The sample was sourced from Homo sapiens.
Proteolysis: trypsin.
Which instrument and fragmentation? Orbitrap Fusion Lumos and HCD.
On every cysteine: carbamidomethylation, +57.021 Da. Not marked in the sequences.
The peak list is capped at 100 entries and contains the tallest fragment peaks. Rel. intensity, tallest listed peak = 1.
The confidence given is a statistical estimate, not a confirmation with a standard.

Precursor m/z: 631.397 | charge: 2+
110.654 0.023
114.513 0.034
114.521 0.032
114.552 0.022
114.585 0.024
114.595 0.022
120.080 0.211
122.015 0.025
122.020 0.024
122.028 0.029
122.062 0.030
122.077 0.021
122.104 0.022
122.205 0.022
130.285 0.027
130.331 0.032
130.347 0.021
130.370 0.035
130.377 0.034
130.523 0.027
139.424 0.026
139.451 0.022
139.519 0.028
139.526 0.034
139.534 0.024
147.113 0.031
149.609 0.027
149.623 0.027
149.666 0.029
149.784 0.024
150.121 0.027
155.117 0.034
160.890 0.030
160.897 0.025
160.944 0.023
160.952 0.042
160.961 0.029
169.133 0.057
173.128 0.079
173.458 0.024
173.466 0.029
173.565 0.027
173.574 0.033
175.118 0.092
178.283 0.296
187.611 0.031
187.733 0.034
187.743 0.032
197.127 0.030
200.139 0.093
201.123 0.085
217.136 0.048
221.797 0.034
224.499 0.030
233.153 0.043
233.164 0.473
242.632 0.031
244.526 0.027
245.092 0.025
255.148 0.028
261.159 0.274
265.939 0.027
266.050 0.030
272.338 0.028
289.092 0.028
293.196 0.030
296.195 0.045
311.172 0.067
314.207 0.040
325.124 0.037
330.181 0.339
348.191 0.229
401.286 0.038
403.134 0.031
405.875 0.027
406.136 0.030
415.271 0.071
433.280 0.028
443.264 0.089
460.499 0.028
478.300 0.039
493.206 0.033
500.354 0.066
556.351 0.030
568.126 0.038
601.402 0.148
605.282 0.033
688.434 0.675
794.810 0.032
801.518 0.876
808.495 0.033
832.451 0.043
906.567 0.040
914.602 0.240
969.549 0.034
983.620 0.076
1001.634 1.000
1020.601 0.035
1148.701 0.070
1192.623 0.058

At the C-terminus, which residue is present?
Residue: arginine (R).

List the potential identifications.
{"LFSILSTVLLR": "high"}

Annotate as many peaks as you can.
imm(F) (120.08) | int. SI-CO (173.13) | y1 (175.12) | int. SI (201.12) | a2 (233.16) | b2 (261.16) | int. SIL-H2O (296.20) | int. SIL (314.21) | b3-H2O (330.18) | b3 (348.19) | y3 (401.29) | b4-H2O (443.26) | y4 (500.35) | b5-H2O (556.35) | y5 (601.40) | y6 (688.43) | y7 (801.52) | y8 (914.60) | y9-H2O (983.62) | y9 (1001.63) | y10 (1148.70)

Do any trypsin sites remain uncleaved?
None.

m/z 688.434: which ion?
Identity of m/z 688.434: y6 - the last 6 residues (STVLLR), charge 1+.

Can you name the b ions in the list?
b2 and b3.